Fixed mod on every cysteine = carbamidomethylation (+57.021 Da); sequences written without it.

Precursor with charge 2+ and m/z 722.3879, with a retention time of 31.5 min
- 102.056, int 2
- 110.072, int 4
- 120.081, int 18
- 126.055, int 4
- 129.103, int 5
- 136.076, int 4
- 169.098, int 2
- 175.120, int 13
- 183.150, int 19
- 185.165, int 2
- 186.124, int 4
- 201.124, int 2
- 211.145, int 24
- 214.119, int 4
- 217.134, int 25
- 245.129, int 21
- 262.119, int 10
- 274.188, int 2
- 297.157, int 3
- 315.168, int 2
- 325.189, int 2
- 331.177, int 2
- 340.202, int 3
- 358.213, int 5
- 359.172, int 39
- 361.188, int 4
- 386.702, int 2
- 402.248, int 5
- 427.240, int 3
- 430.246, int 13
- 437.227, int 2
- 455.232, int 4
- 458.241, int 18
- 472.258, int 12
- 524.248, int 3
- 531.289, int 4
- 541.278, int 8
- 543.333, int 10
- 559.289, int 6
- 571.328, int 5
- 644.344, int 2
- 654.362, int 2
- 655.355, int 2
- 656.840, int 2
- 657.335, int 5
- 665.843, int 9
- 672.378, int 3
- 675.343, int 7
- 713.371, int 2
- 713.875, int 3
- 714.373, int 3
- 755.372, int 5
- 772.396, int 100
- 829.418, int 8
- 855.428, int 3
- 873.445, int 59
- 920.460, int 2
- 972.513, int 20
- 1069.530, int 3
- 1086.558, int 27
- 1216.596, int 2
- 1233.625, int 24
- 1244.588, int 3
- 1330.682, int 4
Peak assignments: 102.06 (imm E) | 120.08 (imm F) | 175.12 (y1+) | 183.15 (a2+) | 186.12 (NV-CO internal) | 201.12 (VT internal) | 211.15 (b2+) | 214.12 (NV internal) | 217.13 (PF-CO internal) | 245.13 (PF internal) | 262.12 (FN internal) | 274.19 (y2+) | 297.16 (NVT-H2O internal) | 315.17 (NVT internal) | 340.20 (b3-H2O+) | 358.21 (b3+) | 359.17 (PFN internal) | 361.19 (FNV internal) | 386.70 (y7++) | 402.25 (y3+) | 437.23 (y8++) | 455.23 (b4-NH3+) | 458.24 (PFNV internal) | 472.26 (b4+) | 531.29 (y4+) | 543.33 (a5+) | 559.29 (PFNVT internal) | 571.33 (b5+) | 654.36 (b6-H2O+) | 656.84 (y12-H2O++) | 657.34 (y6-H2O+) | 665.84 (y12++) | 672.38 (b6+) | 675.34 (y6+) | 713.88 (p-NH3++) | 714.37 (p-NH3++ iso1) | 755.37 (y7-NH3+) | 772.40 (y7+) | 855.43 (y8-H2O+) | 873.45 (y8+) | 972.51 (y9+) | 1069.53 (y10-NH3+) | 1086.56 (y10+) | 1216.60 (y11-NH3+) | 1233.63 (y11+) | 1330.68 (y12+)
Leading candidate: IPFNVTPGSEQVR (high)
Modifications: none
Calculated monoisotopic mass: 1442.7518 Da
Mass error: +6.6 ppm
Protein: Aconitate hydratase, mitochondrial (HERILL_LOCUS3096, A0A7R8UG22)

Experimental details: Sample conditions: material: dried whole insect powder. For digestion, trypsin was used. Instrument of acquisition: Q Exactive HF.